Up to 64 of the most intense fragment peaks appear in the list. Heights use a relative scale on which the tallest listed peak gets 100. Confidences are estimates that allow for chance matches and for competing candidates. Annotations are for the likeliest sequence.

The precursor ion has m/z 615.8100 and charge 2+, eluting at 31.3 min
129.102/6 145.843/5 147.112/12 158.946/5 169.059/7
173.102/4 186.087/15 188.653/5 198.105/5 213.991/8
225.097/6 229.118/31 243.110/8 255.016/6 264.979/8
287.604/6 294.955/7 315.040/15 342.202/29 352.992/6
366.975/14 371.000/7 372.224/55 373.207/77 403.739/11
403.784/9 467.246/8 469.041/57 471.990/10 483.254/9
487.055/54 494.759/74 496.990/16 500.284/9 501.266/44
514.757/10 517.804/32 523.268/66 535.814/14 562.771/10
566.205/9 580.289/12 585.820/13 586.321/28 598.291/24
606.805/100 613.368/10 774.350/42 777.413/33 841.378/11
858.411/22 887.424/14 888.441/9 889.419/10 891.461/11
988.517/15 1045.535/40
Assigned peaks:
y1 +K	147.112
y3 +PQ[Deamidated]	373.207
y4 +Q	501.266
y6 +YI	777.413
y7 +N	891.461
y8 +P	988.517
y8 2+	494.759
y9 +G	1045.535
y9 2+	523.268
y10 2+ +N	580.289
b2 +AN	186.087
b3 +G	243.110
b8	858.411
y1-H2O	129.102
y4-H2O	483.254
y9-NH3 2+	514.757
b2-NH3	169.059
b3-H2O	225.097
b8-NH3	841.378
prec-H2O 2+	606.805
Ranking:
1) ANGPNYIQPQ[Deamidated]K | tentative
2) ANGPNYIQ[Deamidated]PQK | doubtful
Source protein: Nucleolar protein 8 (NOL8, Q76FK4); Position in protein: 636-646; Organism: Homo sapiens

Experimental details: This one is from Homo sapiens. Digestion was done with trypsin. Fragmentation was carried out by HCD.